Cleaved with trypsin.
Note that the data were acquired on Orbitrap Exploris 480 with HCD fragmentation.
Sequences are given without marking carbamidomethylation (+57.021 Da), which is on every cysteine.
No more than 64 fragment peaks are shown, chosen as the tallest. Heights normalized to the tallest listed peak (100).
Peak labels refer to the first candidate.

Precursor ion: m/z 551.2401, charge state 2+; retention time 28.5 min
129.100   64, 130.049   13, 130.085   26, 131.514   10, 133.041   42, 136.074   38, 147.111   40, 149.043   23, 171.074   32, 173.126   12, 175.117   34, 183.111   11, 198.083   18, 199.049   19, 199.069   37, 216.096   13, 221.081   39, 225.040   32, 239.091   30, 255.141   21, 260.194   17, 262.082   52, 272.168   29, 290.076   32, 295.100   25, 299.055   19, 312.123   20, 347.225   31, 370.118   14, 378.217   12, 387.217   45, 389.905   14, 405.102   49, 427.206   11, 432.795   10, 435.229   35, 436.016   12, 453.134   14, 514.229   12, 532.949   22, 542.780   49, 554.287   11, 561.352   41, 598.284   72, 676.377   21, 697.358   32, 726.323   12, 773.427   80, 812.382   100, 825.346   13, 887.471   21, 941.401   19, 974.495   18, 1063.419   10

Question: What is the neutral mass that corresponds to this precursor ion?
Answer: Applying (m/z − 1.00728) × 2 yields 1100.466 Da.

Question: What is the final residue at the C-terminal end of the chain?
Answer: Arginine (R).

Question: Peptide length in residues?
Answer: It contains 8 residues.

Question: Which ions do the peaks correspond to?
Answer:
175.117,y1
272.168,y2
435.229,y3
697.358,y5
812.382,y6
290.076,b2
405.102,b3
255.141,y2-NH3
133.041,a1
262.082,a2
136.074,immonium Y

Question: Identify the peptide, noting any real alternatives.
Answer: CEDVYYPR
Assignment confidence: confident
Could also be: -
Further peaks fit a co-eluting peptide: QSNPDTLSLK [z=2] - y1 147.111, b2 216.096, y2 260.194, y3 347.225, y5 561.352, y6 676.377, y7 773.427, y8 887.471